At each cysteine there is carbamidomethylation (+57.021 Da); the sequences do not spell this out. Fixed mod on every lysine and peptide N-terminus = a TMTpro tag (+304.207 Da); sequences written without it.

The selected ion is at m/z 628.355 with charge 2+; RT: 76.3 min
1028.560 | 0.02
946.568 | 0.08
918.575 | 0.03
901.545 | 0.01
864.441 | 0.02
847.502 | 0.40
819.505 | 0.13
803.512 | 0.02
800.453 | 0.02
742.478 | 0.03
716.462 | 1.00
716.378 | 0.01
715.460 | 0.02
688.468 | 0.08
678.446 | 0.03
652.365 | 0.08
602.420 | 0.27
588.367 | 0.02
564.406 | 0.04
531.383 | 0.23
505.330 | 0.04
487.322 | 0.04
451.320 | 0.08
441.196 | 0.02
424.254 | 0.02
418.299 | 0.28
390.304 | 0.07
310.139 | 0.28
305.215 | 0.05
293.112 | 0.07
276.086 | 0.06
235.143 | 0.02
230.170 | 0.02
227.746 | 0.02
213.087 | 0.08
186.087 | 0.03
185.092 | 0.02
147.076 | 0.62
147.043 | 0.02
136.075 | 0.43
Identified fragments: 147.076 is y1, 310.139 is y2, 418.299 is b1, 531.383 is b2, 602.420 is b3, 716.462 is b4, 847.502 is b5, 946.568 is b6, 293.112 is y2-NH3, 390.304 is a1, 688.468 is a4, 819.505 is a5, 918.575 is a6, 186.087 is AN internal, 136.075 is imm. Y, 305.215 is whole tag
Likeliest peptide: LLANMVYQ (almost certain)
Modified residues: only the fixed ones; Chemical formula: C51[13C]7H95N11[15N]2O15S; Precursor neutral mass: 1254.695 Da; Peptide ends: one end was not made by the enzyme; Stretches of unproven order: none

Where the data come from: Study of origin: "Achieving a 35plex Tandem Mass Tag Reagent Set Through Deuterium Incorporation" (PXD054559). Source species: Homo sapiens. Sample conditions: material: cells. Peptides were produced with trypsin as the protease. Precursors were fragmented using HCD.